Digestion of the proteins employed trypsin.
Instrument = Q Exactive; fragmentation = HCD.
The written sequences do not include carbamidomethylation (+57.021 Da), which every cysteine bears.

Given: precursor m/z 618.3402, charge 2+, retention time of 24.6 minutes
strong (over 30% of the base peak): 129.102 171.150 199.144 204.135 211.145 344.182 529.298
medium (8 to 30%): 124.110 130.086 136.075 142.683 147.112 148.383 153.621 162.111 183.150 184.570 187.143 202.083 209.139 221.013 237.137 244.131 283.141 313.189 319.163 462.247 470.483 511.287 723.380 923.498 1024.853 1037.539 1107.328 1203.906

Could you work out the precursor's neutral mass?
M = (m/z − 1.00728) × 2 = 1234.666 Da.

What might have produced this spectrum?
VVNSLGHPIDGK [0.99]

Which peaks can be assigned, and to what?
y1 (147.112); y2 (204.135); y3 (319.163); y5 (529.298); y7 (723.380); y9 (923.498); y9++ (462.247); y10 (1037.539); b2 (199.144); b3 (313.189); y1-H2O (129.102); y1-NH3 (130.086); y5-H2O (511.287); a2 (171.150); int(PI-CO) (183.150); int(NS) (202.083); int(PI) (211.145)

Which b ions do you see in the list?
b2 and b3.